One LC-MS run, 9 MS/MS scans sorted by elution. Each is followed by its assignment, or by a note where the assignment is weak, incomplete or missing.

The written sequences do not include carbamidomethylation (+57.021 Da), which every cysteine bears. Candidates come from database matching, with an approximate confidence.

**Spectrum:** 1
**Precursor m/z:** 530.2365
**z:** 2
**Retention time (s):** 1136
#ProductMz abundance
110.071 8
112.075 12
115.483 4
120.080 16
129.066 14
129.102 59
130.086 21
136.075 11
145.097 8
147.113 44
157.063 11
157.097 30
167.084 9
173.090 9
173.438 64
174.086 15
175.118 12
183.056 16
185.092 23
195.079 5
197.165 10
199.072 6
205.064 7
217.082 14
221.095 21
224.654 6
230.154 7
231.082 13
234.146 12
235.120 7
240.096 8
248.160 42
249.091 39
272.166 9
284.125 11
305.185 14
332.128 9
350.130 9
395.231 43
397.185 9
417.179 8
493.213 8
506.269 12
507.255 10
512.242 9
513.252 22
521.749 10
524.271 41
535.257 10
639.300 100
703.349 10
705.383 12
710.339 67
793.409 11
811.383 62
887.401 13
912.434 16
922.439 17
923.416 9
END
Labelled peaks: y1 +K 147.113; y2 +T 248.160; y3 +F 395.231; y4 +E 524.271; y5 +N(deam) 639.300; y6 +A 710.339; y7 +T 811.383; y8 +T 912.434; b2 +M(ox)T 249.091; y1-H2O 129.102; y1-NH3 130.086; y2-H2O 230.154; y4-H2O 506.269; y7-H2O 2+ 397.185; b2-CH4SO 185.092; b2-H2O 231.082; b3-H2O 332.128; a2 221.095; F immonium 120.080
Interpretation: M(ox)TTAN(deam)EFTK, 99%

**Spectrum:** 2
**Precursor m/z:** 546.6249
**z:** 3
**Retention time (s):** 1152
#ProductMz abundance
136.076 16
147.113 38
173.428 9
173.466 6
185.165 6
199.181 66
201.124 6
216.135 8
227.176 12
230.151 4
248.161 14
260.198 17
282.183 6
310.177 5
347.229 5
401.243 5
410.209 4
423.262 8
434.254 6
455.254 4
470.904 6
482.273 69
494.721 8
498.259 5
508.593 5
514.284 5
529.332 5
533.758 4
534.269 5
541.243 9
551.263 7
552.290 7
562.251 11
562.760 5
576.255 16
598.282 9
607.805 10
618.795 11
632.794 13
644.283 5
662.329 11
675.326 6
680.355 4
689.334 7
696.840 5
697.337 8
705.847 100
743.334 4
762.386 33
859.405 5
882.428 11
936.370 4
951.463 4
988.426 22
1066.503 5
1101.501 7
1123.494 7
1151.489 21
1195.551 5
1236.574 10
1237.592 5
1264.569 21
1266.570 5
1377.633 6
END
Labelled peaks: y1 +K 147.113; y2 +L 260.198; y3 +Y 423.262; y8 1066.503; y8 2+ 533.758; y9 +E 1195.551; y9 2+ 598.282; y10 2+ +K 662.329; y11 2+ +S 705.847; y12 2+ +I 762.386; y12 3+ 508.593; b2 +II 227.176; b10 2+ 607.805; b11 2+ +Y 689.334; y11-H2O 2+ 696.840; y11-NH3 2+ 697.337; a2 199.181; IS internal 201.124; SK internal 216.135; Y immonium 136.076
Interpretation: IISKEDRNEEYLK selected as M+1, 99%

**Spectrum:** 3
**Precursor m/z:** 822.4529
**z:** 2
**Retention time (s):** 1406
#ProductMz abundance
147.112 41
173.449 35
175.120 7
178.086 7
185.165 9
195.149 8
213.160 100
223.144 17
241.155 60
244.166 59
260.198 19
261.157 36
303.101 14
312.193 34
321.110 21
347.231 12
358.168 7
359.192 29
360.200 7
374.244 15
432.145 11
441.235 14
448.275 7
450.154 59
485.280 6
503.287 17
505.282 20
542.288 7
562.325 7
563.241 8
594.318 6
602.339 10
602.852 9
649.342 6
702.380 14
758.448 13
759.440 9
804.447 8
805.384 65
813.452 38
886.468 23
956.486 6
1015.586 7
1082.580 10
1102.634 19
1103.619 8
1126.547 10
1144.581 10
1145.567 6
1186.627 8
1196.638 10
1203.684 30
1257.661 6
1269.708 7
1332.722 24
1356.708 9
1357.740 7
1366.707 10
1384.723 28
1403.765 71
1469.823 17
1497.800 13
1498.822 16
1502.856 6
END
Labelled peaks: y1 +K 147.112; y2 +I 260.198; y3 +S 347.231; y4 +T 448.275; y5 +N 562.325; y7 +PV 758.448; y9 +TR 1015.586; y10 +S 1102.634; y11 +T 1203.684; y11 2+ 602.339; y12 +E 1332.722; y13 +A 1403.765; y13 2+ 702.380; y14 +V 1502.856; b2 +(ac)-VV 241.155; b3 +A 312.193; b4 +E 441.235; b5 +T 542.288; b8 +STR 886.468; b10 +PV 1082.580; b11 +N 1196.638; b12 2+ +T 649.342; b13 +S 1384.723; b14 +I 1497.800; y11-NH3 1186.627; b2-H2O 223.144; b13-H2O 1366.707; a2 213.160; prec-H2O 2+ 813.452
Interpretation: (ac)-VVAETSTRPVNTSIK, 75%

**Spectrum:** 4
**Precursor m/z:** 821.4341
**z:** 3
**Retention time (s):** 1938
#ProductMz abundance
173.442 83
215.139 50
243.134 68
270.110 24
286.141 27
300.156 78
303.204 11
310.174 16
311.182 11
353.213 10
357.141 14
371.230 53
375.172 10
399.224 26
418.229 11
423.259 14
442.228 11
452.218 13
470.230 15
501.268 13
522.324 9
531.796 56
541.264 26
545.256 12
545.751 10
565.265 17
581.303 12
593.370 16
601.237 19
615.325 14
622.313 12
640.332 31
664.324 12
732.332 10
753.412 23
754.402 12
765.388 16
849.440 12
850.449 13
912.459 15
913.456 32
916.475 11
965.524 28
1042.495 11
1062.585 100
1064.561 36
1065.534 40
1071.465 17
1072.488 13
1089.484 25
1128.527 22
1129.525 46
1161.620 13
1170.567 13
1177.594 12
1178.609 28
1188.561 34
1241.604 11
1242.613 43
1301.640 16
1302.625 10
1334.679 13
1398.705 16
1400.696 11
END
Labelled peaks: y2 +YK 310.174; y3 +L 423.259; y4 +V 522.324; y5 +A 593.370; y9 965.524; y10 +P 1062.585; y10 2+ 531.796; b2 +EL 243.134; b6 732.332; b9 +NKD 1089.484; b9 2+ 545.256; b10 +V 1188.561; b11 +L 1301.640; b12 +V 1400.696; b5-H2O 601.237; b9-H2O 1071.465; b10-H2O 1170.567; a2 215.139; PGD internal 270.110; PGDS internal 357.141; SIAV internal 371.230; NM(ox)I internal 375.172; PGDSIA internal 541.264
Interpretation: ELN(deam)NM(ox)INKDVLVPGDSIAVLYK, 45%; alternatively ELNN(deam)M(ox)INKDVLVPGDSIAVLYK, 45%; alternatively ELNNM(ox)IN(deam)KDVLVPGDSIAVLYK, 5%
Positional isomers that this scan does not fully resolve.

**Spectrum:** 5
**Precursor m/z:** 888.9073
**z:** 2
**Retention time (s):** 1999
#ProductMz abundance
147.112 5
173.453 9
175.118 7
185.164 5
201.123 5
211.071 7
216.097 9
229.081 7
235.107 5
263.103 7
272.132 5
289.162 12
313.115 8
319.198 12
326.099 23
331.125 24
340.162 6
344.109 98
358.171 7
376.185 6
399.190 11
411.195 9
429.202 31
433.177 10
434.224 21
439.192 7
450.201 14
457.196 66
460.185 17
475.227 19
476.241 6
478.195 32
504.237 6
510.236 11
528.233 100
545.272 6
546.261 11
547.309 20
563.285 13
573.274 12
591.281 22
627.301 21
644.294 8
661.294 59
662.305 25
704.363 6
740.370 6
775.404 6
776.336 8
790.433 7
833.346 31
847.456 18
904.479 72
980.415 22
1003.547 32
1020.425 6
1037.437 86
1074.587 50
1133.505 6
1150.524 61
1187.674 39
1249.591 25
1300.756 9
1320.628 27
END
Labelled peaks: y1 +R 175.118; y2 +N 289.162; y4 +GE 475.227; y6 +GE 661.294; y7 +D 776.336; y8 +G 833.346; y9 +F 980.415; y10 +G 1037.437; y11 +L 1150.524; y12 +V 1249.591; y13 +A 1320.628; b2 +(+26)-DS 229.081; b3 +D 344.109; b4 +I 457.196; b5 +A 528.233; b6 +V 627.301; y2-NH3 272.132; y10-NH3 1020.425; y11-NH3 1133.505; b2-H2O 211.071; b3-H2O 326.099; b4-H2O 439.192; a4 429.202
Interpretation: (+26)-DSDIAVLGFGDGEGENR, 90%

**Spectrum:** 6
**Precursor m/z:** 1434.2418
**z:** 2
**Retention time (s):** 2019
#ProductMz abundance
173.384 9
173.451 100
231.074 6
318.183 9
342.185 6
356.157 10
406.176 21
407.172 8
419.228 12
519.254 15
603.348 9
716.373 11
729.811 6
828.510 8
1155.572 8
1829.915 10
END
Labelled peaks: y3 +GNK 318.183; y4 +T 419.228; y6 +LA 603.348; b3 +NYQ 406.176; b4 +L 519.254; b6-NH3 716.373
Interpretation: NYQLLTLKPM(ox)IFAANVAEDDLATGNK selected as M+1, 60%

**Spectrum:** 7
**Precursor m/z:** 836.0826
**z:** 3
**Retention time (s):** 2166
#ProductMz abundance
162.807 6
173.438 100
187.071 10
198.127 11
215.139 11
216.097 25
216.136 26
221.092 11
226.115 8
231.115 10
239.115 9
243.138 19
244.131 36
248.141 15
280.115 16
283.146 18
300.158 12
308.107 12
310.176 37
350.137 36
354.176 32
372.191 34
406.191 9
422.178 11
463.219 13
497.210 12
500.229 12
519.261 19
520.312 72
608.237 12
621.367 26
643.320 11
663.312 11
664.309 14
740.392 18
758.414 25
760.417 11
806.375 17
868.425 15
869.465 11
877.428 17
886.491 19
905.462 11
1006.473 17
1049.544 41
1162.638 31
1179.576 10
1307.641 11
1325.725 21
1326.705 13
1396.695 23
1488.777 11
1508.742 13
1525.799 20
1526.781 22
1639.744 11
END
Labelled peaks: y2 +YK 310.176; y4 +PL 520.312; y5 +T 621.367; y6 +H 758.414; y7 +Q 886.491; y8 +Y 1049.544; y9 +L 1162.638; y10 +Y 1325.725; y12 +EA 1525.799; b2 +K(fo)S 244.131; b3 +Q 372.191; b4 +F 519.261; y7-NH3 869.465; y12-NH3 1508.742; b2-H2O 226.115; b3-H2O 354.176; b5-H2O 664.309; a2 216.136; EI-CO internal 215.139; YG internal 221.092; HT internal 239.115; EI internal 243.138; GEI internal 300.158; YGE internal 350.137; YGEI internal 463.219; FYGE internal 497.210
Interpretation: K(fo)SQFYGEIEAYLYQHTPLYK, 65%; alternatively (fo)-KSQFYGEIEAYLYQHTPLYK, 25%
Positional isomers that this scan does not fully resolve.

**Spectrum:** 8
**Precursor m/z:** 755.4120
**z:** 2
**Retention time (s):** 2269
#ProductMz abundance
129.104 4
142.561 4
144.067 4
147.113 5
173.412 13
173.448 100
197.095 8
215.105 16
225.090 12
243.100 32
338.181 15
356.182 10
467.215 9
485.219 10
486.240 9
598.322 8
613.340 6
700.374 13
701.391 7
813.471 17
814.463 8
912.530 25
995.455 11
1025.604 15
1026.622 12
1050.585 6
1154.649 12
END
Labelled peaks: y1 +K 147.113; y5 613.340; y6 +S 700.374; y8 +VI 912.530; y9 +L 1025.604; y10 +E 1154.649; b2 +(ac)-EA 243.100; b3 +L 356.182; b4 +E 485.219; b5 +L 598.322; y1-H2O 129.104; b2-H2O 225.090; b4-H2O 467.215; a1 144.067; a2 215.105
Interpretation: (ac)-EALELVISHLTDK, 80%

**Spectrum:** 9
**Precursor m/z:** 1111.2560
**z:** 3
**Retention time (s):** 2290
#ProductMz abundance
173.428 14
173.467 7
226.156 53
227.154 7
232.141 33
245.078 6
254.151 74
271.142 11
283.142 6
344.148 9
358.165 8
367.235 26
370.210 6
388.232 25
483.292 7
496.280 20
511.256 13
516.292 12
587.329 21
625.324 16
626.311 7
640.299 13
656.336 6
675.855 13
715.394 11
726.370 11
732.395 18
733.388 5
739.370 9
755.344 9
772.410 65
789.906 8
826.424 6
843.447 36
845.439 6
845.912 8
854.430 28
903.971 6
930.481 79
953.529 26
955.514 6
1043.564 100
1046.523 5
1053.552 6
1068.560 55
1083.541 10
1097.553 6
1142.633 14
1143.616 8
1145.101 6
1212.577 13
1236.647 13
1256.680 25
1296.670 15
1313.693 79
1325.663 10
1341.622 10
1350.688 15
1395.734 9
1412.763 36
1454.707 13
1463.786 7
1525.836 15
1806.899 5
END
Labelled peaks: y2 +GR 232.141; y4 +GV 388.232; y5 +Q 516.292; y6 +A 587.329; y7 +Q 715.394; y8 +G 772.410; y9 +A 843.447; y10 +S 930.481; y11 +L 1043.564; y12 +V 1142.633; y13 +N 1256.680; y14 +G 1313.693; y15 +V 1412.763; y16 +I 1525.836; b2 +(+26)-NI 254.151; b3 +L 367.235; b4 +E 496.280; b5 +E 625.324; b6 +T 726.370; b8 +KV 953.529; b9 +D 1068.560; b11 +PA 1236.647; b12 +N 1350.688; b12 2+ 675.855; b13 +I 1463.786; b13 2+ 732.395; b14 2+ +D 789.906; b15 2+ +E 854.430; b16 +V 1806.899; b16 2+ 903.971; b21 2+ 1145.101; y9-NH3 826.424; y14-NH3 1296.670; y15-NH3 1395.734; b15-NH3 2+ 845.912; a2 226.156; DE internal 245.078; VGN internal 271.142; PAN internal 283.142; DEV internal 344.148; IDE internal 358.165; VGNV internal 370.210; PANID internal 511.256; PANIDE internal 640.299
Interpretation: (+26)-NILEETKVDPANIDEVIVGNVLSAGQAQGVGR, 80%

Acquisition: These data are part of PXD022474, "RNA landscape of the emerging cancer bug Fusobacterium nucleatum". The biological source of the sample is Fusobacterium nucleatum subsp. nucleatum ATCC 23726. The study maps the RNA landscape of Fusobacterium nucleatum and tests the regulatory sRNA FoxI by proteomics. Total protein or outer membrane fractions were analysed from bacteria carrying an empty vector, a FoxI overexpression plasmid, or a plasmid expressing the mutant FoxI-3C, with a gel region of interest analysed. Sample details: strain: ATCC 23726. Enzyme used for proteolysis: trypsin. Which instrument and fragmentation? Orbitrap Fusion and HCD.